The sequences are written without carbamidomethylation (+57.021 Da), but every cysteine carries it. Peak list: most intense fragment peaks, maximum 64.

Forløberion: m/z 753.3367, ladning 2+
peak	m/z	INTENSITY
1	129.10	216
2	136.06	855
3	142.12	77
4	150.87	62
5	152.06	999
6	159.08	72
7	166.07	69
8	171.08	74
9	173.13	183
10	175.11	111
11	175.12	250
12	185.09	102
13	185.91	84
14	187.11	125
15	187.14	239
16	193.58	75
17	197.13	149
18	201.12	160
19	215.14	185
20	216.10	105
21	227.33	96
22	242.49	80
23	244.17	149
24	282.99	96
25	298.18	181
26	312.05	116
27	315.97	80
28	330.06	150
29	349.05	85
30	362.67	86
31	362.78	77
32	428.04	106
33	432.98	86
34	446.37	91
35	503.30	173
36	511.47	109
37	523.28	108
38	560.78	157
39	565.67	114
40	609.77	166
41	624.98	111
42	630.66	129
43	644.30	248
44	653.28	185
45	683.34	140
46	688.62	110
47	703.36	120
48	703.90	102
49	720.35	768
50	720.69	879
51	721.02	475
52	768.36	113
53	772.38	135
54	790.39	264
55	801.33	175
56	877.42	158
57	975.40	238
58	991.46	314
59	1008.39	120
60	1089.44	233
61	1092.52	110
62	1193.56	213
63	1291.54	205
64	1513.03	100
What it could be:
#1 LTTTNSSS[Phospho]MSQLR, probability 90%
#2 LTTTNSSSMS[Phospho]QLR, probability 10%
Modified residues: phosphorylation on S8 | Formula: C56H101N18O26PS | Precursor error: -0.3 ppm | Cleavages seen: 6 of 12 | Observed mass: 1504.659 Da | Residues whose order the peaks leave open: L1-T2, S8-M9, S10-L12
Explained peaks, assuming the first: y1 (175.12) | y4 (503.30) | y6 (801.33) | y8 (975.40) | y9 (1089.44) | y11 (1291.54) | b2 (215.14) | y6-98 (703.36) | y7-98 (790.39) | y8-98 (877.42) | y9-98 (991.46) | y10-98 (1092.52) | y11-98 (1193.56) | b2-18 (197.13) | b3-18 (298.18) | a2 (187.14)

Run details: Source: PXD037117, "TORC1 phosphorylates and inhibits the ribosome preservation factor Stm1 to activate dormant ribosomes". The study's record names Saccharomyces cerevisiae and Homo sapiens. Spectra from Orbitrap Fusion Lumos.